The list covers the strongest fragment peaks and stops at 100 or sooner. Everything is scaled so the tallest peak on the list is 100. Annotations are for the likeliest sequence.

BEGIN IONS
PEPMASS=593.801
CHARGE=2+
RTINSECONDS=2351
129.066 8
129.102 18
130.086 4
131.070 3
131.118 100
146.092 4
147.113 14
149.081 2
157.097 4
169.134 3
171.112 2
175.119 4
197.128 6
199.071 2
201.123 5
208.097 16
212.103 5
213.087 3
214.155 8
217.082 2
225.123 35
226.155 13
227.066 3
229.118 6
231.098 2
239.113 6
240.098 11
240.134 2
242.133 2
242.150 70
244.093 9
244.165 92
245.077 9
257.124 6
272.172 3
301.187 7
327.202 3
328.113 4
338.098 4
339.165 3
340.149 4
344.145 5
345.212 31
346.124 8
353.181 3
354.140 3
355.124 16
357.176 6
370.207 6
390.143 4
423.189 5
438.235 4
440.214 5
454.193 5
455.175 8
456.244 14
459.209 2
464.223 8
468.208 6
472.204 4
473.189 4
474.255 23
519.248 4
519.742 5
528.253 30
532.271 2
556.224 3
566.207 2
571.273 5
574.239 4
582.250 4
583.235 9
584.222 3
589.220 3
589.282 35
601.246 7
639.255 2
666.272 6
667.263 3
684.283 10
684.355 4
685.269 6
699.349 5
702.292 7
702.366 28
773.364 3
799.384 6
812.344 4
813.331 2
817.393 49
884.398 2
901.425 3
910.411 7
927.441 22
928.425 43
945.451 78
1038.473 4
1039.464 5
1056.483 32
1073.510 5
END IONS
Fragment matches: 147.113 (y1 +K) | 244.165 (y2 +P) | 345.212 (y3 +T) | 474.255 (y4 +E) | 589.282 (y5 +D) | 702.366 (y6 +L) | 817.393 (y7 +D) | 945.451 (y8 +Q) | 1073.510 (y9 +Q) | 242.150 (b2 +LQ) | 370.207 (b3 +Q) | 129.102 (y1-H2O) | 130.086 (y1-NH3) | 226.155 (y2-H2O) | 327.202 (y3-H2O) | 456.244 (y4-H2O) | 571.273 (y5-H2O) | 684.355 (y6-H2O) | 799.384 (y7-H2O) | 927.441 (y8-H2O) | 928.425 (y8-NH3) | 464.223 (y8-H2O(2+)) | 1056.483 (y9-NH3) | 528.253 (y9-H2O(2+)) | 225.123 (b2-NH3) | 353.181 (b3-NH3) | 468.208 (b4-NH3) | 214.155 (a2) | 201.123 (int(DL-CO)) | 213.087 (int(ET-H2O)) | 217.082 (int(DE-CO)) | 227.066 (int(DE-H2O)) | 229.118 (int(DL)) | 231.098 (int(ET)) | 244.093 (int(QD)) | 245.077 (int(DE)) | 257.124 (int(QQ)) | 328.113 (int(DET-H2O)) | 344.145 (int(DLD)) | 346.124 (int(DET)) | 357.176 (int(QDL)) | 459.209 (int(LDET)) | 472.204 (int(QDLD)) | 473.189 (int(DLDE))
Leading candidate: LQQDLDETPK
Match confidence: 99%
PTMs: none
Calculated mass: 1185.5877 Da
Matched intensity: 67%
Bonds covered: 9 of 9
Residues the ladder does not order: none

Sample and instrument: The sample was obtained from Marchantia polymorpha. The peptides result from digestion with trypsin. Acquired on Orbitrap Exploris 480 with HCD.